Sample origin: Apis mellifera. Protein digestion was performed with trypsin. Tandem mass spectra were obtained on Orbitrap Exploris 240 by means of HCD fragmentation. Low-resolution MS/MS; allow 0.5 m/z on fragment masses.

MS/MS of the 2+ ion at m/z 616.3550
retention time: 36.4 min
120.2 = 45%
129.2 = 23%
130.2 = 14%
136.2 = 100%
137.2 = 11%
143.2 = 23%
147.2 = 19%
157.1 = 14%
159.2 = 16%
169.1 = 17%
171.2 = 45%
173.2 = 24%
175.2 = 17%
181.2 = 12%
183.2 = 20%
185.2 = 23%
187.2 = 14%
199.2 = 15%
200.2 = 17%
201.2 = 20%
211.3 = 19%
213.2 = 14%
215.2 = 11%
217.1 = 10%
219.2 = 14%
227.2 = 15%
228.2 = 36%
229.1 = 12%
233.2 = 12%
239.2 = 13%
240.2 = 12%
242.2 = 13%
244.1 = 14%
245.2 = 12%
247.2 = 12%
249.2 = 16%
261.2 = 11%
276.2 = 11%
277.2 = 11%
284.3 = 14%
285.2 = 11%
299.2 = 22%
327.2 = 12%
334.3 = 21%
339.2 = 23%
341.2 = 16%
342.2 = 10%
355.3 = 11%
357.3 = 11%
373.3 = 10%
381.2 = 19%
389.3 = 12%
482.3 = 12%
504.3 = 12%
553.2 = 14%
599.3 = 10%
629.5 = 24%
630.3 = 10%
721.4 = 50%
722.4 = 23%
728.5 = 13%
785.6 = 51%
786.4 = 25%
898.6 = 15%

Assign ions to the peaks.
147.2 (y1 +K), 482.3 (y4 +TSF), 553.2 (y5 +A), 721.4 (y7 +PA), 171.2 (b2 +VA), 284.3 (b3 +L), 129.2 (y1-H2O), 276.2 (y2-H2O), 143.2 (a2), 381.2 (y3 or b4-NH3), 120.2 (imm. F), 722.4 (y7 M+1)

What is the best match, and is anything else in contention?
VALNLPAATSFK [99%]